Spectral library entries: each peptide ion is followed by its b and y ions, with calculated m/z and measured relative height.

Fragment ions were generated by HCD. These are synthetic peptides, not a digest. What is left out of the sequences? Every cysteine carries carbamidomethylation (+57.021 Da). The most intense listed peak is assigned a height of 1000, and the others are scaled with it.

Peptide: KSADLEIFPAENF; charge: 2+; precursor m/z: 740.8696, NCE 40
166.086 (1000) <y1>
216.134 (90) <b2>
280.129 (560) <y2>
287.171 (200) <b3>
322.666 (20) <b6++>
379.208 (20) <b7++>
402.198 (530) <b4>
409.172 (70) <y3>
480.209 (60) <y4>
515.282 (330) <b5>
577.262 (340) <y5>
601.309 (30) <b11++>
644.325 (790) <b6>
724.330 (70) <y6>
757.409 (740) <b7>
904.477 (570) <b8>
1001.530 (10) <b9>
1072.567 (50) <b10>
1201.610 (10) <b11>

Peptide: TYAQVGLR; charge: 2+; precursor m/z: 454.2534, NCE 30
175.119 (60) <y1>
265.118 (200) <b2>
288.203 (10) <y2>
336.155 (30) <b3>
345.224 (120) <y3>
444.293 (160) <y4>
572.352 (230) <y5>
643.389 (1000) <y6>
806.452 (70) <y7>

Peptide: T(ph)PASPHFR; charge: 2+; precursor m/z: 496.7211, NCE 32
175.119 (60) <y1>
278.653 (60) <y4++>
279.074 (20) <b2>
322.169 (50) <y5++>
357.688 (20) <y6++>
406.214 (220) <y7++>
459.246 (40) <y3>
556.299 (430) <y4>
643.331 (1000) <y5>
714.368 (290) <y6>
811.421 (270) <y7>

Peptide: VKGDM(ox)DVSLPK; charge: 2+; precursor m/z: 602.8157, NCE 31
147.113 (80) <y1>
228.171 (180) <b2>
244.166 (1000) <y2>
285.192 (10) <b3>
357.250 (70) <y3>
400.219 (50) <b4>
444.282 (90) <y4>
543.350 (100) <y5>
553.282 (640) <y10++>
658.377 (30) <y6>
662.281 (70) <b6>
761.350 (40) <b7>
805.412 (70) <y7>
848.382 (70) <b8>
920.439 (50) <y8>
961.466 (260) <b9>
977.461 (740) <y9>
1105.556 (30) <y10>

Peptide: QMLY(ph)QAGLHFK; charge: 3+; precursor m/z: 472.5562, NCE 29
147.113 (340) <y1>
216.124 (110) <y3++>
260.106 (60) <b2>
294.181 (450) <y2>
301.176 (260) <y5++>
336.695 (150) <y6++>
373.190 (60) <b3>
400.724 (30) <y7++>
431.240 (440) <y3>
522.239 (400) <y8++>
544.324 (160) <y4>
578.781 (640) <y9++>
601.346 (1000) <y5>
616.220 (180) <b4>
635.278 (40) <b10++>
672.383 (980) <y6>
744.279 (40) <b5>
800.441 (180) <y7>
1043.471 (150) <y8>

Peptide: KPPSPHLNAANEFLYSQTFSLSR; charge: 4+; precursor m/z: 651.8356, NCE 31
175.119 (68) <y1>
226.155 (55) <b2>
262.151 (96) <y2>
305.171 (14) <y5++>
322.679 (14) <b6++>
375.235 (82) <y3>
379.221 (14) <b7++>
410.240 (27) <b4>
419.551 (14) <b12+++>
436.243 (27) <b8++>
462.267 (260) <y4>
471.761 (68) <b9++>
507.280 (96) <b10++>
544.772 (27) <y9++>
564.301 (219) <b11++>
589.634 (27) <b16+++>
609.336 (425) <y5>
628.823 (1000) <b12++>
644.352 (27) <b6>
666.002 (27) <b18+++>
702.357 (726) <b13++>
710.383 (521) <y6>
757.436 (27) <b7>
758.899 (425) <b14++>
838.442 (233) <y7>
840.431 (110) <b15++>
883.947 (14) <b16++>
925.474 (411) <y8>
947.976 (14) <b17++>
998.500 (14) <b18++>
1013.553 (41) <b10>
1088.537 (205) <y9>
1201.621 (41) <y10>
1256.638 (41) <b12>
1403.707 (27) <b13>

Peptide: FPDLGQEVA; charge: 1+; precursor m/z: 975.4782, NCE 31
189.123 (20) <y2>
245.128 (160) <b2>
318.166 (30) <y3>
360.155 (1000) <b3>
446.225 (30) <y4>
473.239 (370) <b4>
530.261 (230) <b5>
616.330 (30) <y6>
658.320 (350) <b6>
787.362 (630) <b7>
828.410 (160) <y8>
886.430 (200) <b8>

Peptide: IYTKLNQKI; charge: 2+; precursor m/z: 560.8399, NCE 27
132.102 (50) <y1>
260.197 (160) <y2>
277.155 (520) <b2>
378.202 (110) <b3>
422.766 (240) <y7++>
495.293 (210) <b8++>
502.298 (110) <y4>
504.298 (820) <y8++>
506.297 (40) <b4>
615.382 (160) <y5>
619.381 (40) <b5>
733.424 (40) <b6>
743.477 (190) <y6>
844.525 (1000) <y7>
861.483 (180) <b7>
989.578 (50) <b8>
1007.588 (300) <y8>

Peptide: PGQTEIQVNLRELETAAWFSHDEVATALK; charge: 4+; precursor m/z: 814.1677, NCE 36
147.113 (892) <y1>
155.081 (676) <b2>
260.197 (487) <y2>
283.140 (1000) <b3>
331.234 (216) <y3>
384.188 (257) <b4>
432.282 (189) <y4>
492.261 (338) <y9++>
503.319 (257) <y5>
513.230 (270) <b5>
535.777 (149) <y10++>
602.387 (135) <y6>
609.312 (203) <y11++>
626.314 (135) <b6>
683.360 (122) <b12++>
702.351 (95) <y12++>
731.430 (216) <y7>
737.870 (54) <y13++>
739.902 (81) <b13++>
754.373 (149) <b7>
804.423 (122) <b14++>
841.747 (68) <b22+++>
846.457 (473) <y8>
853.441 (95) <b8>
854.947 (95) <b15++>
876.785 (41) <y23+++>
884.761 (122) <b23+++>
890.465 (95) <b16++>
914.480 (54) <y24+++>
925.984 (122) <b17++>
941.463 (95) <b25+++>
957.494 (68) <y25+++>
983.516 (324) <y9>
991.177 (54) <y26+++>
1009.497 (54) <y18++>
1070.548 (500) <y10>
1080.568 (41) <b10>
1092.558 (54) <b19++>
1136.074 (68) <b20++>
1217.616 (203) <y11>
1250.645 (68) <y22++>
1262.117 (68) <b22++>
1314.674 (41) <y23++>
1326.638 (68) <b23++>
1403.695 (68) <y12>
1411.691 (54) <b25++>
1474.733 (54) <y13>

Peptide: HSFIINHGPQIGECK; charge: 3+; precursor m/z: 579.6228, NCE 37
147.113 (240) <y1>
225.098 (970) <b2>
307.143 (1000) <y2>
372.167 (410) <b3>
416.205 (130) <y7++>
425.222 (100) <b7++>
436.186 (80) <y3>
453.733 (160) <b8++>
485.251 (460) <b4>
493.208 (680) <y4>
502.259 (40) <b9++>
513.245 (130) <y9++>
566.288 (210) <b10++>
570.267 (30) <y10++>
598.335 (220) <b5>
606.292 (490) <y5>
622.830 (30) <b11++>
651.341 (70) <b12++>
712.378 (500) <b6>
734.350 (100) <y6>
800.401 (20) <y14++>
831.403 (500) <y7>
849.437 (40) <b7>
888.424 (760) <y8>
906.458 (70) <b8>
1025.483 (150) <y9>
1139.526 (110) <y10>
1252.610 (40) <y11>